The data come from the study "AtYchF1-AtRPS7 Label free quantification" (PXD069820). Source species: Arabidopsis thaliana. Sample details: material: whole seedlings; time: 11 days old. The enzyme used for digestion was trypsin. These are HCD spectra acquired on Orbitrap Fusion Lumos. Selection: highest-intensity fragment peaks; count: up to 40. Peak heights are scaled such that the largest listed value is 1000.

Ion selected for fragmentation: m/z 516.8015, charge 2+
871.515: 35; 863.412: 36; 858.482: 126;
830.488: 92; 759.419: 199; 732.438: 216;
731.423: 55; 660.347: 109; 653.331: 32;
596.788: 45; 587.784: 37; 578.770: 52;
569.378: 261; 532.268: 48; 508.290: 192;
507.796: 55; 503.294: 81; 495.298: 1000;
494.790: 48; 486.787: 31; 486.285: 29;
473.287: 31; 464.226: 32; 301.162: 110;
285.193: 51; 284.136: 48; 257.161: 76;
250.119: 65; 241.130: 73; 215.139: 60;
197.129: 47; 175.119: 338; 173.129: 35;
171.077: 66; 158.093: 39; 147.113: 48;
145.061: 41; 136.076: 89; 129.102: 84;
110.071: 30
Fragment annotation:
175.119: y1
569.378: y5
285.193: y5²⁺
732.438: y6
145.061: b1
301.162: b2
464.226: b3
660.347: b5
759.419: b6
858.482: b7
158.093: y1-NH3
257.161: y2-NH3
871.515: y7-NH3
284.136: b2-NH3
731.423: a6
830.488: a7
507.796: prec-H2O²⁺
508.290: prec-NH3²⁺
197.129: int PV
136.076: imm Y
Candidates, best first:
1. [+43.0058]-TRYPVVVR (probable)
Modifications: carbamylation on the N-terminus
Error: +0.8 ppm
Matched intensity: 53%
Bonds covered: 6 of 7
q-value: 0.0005
Precursor neutral mass: 1031.588 Da